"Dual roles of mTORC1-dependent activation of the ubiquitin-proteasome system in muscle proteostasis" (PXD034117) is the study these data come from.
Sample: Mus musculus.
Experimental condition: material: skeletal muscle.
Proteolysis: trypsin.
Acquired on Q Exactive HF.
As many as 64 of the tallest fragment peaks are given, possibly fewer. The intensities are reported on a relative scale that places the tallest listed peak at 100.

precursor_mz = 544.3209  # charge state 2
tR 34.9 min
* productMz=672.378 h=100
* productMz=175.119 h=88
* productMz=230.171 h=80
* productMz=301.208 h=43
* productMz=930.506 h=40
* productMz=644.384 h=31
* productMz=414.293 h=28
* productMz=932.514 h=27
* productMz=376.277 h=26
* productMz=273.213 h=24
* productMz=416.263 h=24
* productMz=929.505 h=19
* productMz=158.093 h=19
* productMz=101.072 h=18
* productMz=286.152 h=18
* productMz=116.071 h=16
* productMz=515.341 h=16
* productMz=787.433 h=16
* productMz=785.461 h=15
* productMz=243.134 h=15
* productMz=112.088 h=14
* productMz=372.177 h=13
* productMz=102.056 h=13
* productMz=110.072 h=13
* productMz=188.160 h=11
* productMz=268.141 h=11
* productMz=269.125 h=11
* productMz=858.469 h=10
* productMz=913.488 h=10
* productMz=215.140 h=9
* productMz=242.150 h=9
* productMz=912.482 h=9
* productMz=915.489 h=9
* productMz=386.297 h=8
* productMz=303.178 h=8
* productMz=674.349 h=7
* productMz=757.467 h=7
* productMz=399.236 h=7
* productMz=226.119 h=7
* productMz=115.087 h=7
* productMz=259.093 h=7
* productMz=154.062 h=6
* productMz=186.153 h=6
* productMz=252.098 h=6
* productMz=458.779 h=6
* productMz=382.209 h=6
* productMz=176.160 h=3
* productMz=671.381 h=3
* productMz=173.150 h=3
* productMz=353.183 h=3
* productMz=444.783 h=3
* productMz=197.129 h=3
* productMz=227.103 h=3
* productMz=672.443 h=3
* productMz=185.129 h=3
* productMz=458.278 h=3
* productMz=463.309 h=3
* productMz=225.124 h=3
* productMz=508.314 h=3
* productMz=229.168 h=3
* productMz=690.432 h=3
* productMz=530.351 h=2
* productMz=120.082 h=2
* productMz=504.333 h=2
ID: [+229.1629]-ALEELQR
Conf.: strong
Close rivals: none in contention
Mods: a TMT 6/10/11-plex tag on the N-terminus
Error: +3.3 ppm
Matched intensity: 68%
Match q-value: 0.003
Stretches of unproven order: none
Fragment matches: 101.072: imm(Q), 102.056: imm(E), 112.088: imm(R-NH3), 158.093: y1-NH3+, 175.119: y1+, 215.140: int LE-CO, 225.124: int LE-H2O, 230.171: cleaved tag, 242.150: int LQ, 243.134: int LE, 259.093: int EE, 273.213: a1+, 286.152: y2-NH3+, 301.208: b1+, 303.178: y2+, 372.177: int LEE, 386.297: a2+, 399.236: y3-NH3+, 414.293: b2+, 416.263: y3+, 515.341: a3+, 644.384: a4+, 672.378: b4+, 674.349: y5+, 757.467: a5+, 785.461: b5+, 787.433: y6+